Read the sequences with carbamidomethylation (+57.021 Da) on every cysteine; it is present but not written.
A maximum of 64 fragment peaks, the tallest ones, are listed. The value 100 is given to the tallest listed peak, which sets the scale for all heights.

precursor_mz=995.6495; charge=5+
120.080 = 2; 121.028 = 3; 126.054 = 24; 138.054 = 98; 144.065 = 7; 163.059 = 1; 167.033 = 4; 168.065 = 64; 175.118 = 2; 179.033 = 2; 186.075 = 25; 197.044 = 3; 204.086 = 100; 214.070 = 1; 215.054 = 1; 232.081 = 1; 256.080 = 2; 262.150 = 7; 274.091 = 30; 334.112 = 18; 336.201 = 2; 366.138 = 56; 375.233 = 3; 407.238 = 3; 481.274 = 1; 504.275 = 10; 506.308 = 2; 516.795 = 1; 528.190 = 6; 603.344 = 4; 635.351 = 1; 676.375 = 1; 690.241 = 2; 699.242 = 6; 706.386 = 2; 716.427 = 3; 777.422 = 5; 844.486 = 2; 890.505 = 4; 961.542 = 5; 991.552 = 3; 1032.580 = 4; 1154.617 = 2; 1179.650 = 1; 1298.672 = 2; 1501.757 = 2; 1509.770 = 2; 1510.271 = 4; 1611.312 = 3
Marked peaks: 120.080 immonium F; 138.054 HexNAc fragment oxonium; 144.065 HexNAc fragment oxonium; 168.065 HexNAc-2H2O oxonium; 175.118 y1; 186.075 HexNAc-H2O oxonium; 204.086 HexNAc oxonium; 262.150 y2; 336.201 b3; 366.138 HexHexNAc oxonium; 375.233 y3; 407.238 b4; 481.274 b10++; 504.275 y4; 506.308 b5; 516.795 b11++; 528.190 Hex2HexNAc oxonium; 603.344 y5; 635.351 b6; 706.386 b7; 716.427 y6; 777.422 b8; 844.486 y7; 890.505 b9; 961.542 b10; 991.552 y8; 1032.580 b11; 1154.617 y9; 1179.650 b12; 1298.672 y11; 1509.770 Y0++; 1510.271 Y0++ 13C; 1611.312 Y1++
Proposed peptide: VVHAVEAALAAFNAQNNGSYFQLVEISR, glycosylated (about 1956 Da of glycan, composition uncertain)
Confidence: 90%
Observed mass: 4973.211 Da

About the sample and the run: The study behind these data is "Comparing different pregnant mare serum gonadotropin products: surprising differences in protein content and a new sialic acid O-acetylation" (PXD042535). The sample under study is from Equus caballus. Experimental condition: material: pregnant mare serum gonadotropin product; product: company A. Protein cleavage by trypsin. Mass spectrometer used: Q Exactive.